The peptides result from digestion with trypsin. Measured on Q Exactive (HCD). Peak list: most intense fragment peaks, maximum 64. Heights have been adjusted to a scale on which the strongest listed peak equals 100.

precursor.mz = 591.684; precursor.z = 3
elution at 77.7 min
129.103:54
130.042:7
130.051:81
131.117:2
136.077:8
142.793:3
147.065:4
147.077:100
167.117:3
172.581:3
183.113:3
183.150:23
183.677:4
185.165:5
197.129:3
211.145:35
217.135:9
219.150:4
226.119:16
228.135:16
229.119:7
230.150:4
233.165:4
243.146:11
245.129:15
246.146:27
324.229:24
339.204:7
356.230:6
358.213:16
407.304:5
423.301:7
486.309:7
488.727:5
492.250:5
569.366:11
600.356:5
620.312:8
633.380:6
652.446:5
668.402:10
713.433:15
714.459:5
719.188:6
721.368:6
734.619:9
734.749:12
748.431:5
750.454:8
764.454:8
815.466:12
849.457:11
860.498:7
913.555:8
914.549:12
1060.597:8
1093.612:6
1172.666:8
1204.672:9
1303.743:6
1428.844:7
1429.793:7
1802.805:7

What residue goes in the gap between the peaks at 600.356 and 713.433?
That is a gap of 113.077, so it matches leucine or isoleucine (L/I) (residue mass 113.084).

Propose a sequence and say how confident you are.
{"LNKPFLFDTKPLIVQ": "99%"}

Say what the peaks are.
147.077 = y1 | 246.146 = y2 | 569.366 = y5 | 1060.597 = y9 | 228.135 = b2 | 356.230 = b3 | 600.356 = b5 | 713.433 = b6 | 860.498 = b7 | 1204.672 = b10 | 764.454 = b13(2+) | 130.051 = y1-NH3 | 229.119 = y2-NH3 | 1303.743 = y11-NH3 | 339.204 = b3-NH3 | 183.150 = PL-CO internal | 211.145 = PL internal | 217.135 = PF-CO internal | 230.150 = TK internal | 243.146 = NK internal | 245.129 = PF internal | 324.229 = PLI internal | 358.213 = PFL internal | 423.301 = PLIV internal | 486.309 = KPFL internal | 492.250 = FDTK internal | 620.312 = PFLFD internal

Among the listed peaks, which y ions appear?
y1, y2, y5 and y9.

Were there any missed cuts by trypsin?
Zero missed sites.

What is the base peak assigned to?
Ion y1 is the peak at m/z 147.077: the last residue (Q), charge 1+.

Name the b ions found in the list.
b2, b3, b5, b6, b7, b10 and b13.